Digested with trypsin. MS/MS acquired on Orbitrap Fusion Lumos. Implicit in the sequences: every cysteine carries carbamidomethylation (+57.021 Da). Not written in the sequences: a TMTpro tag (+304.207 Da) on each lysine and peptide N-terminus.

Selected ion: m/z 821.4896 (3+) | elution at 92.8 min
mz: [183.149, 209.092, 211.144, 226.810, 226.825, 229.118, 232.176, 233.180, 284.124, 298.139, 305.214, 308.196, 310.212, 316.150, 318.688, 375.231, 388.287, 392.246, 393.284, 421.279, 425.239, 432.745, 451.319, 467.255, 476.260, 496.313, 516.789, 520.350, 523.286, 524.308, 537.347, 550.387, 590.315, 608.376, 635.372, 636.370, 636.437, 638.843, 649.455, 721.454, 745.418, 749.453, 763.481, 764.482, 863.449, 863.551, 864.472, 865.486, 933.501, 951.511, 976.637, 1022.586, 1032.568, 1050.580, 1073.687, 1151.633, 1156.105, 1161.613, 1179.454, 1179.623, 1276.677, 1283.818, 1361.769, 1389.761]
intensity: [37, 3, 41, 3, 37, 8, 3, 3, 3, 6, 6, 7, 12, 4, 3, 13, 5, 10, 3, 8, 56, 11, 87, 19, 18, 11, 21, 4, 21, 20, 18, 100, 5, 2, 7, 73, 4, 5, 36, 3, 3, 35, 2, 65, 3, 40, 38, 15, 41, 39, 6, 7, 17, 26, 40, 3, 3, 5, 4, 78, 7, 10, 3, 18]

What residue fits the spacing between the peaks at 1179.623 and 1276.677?
The residue mass of proline (P) is 97.053, which matches the gap of 97.054.

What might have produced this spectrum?
SMLLDSVEPLPLVDVVK, 99%

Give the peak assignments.
183.149 -> int(PL-CO) | 211.144 -> int(PL) | 229.118 -> int(LD) | 298.139 -> int(LDS-H2O) | 305.214 -> cleaved tag | 308.196 -> int(PLP) | 310.212 -> int(PLV) | 316.150 -> int(LDS) | 392.246 -> b1 | 421.279 -> int(PLPL) | 425.239 -> int(PLVD) | 451.319 -> y1 | 520.350 -> int(PLPLV) | 523.286 -> b2 | 524.308 -> int(PLVDV) | 537.347 -> y7(2+) | 550.387 -> y2 | 608.376 -> a3 | 635.372 -> int(PLPLVD) | 636.370 -> b3 | 649.455 -> y3 | 721.454 -> a4 | 749.453 -> b4 | 764.482 -> y4 | 863.551 -> y5 | 933.501 -> b6-H2O | 951.511 -> b6 | 976.637 -> y6 | 1022.586 -> a7 | 1032.568 -> b7-H2O | 1050.580 -> b7 | 1073.687 -> y7 | 1151.633 -> a8 | 1161.613 -> b8-H2O | 1179.623 -> b8 | 1276.677 -> b9 | 1283.818 -> y9 | 1361.769 -> a10 | 1389.761 -> b10

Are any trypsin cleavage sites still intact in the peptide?
None were missed.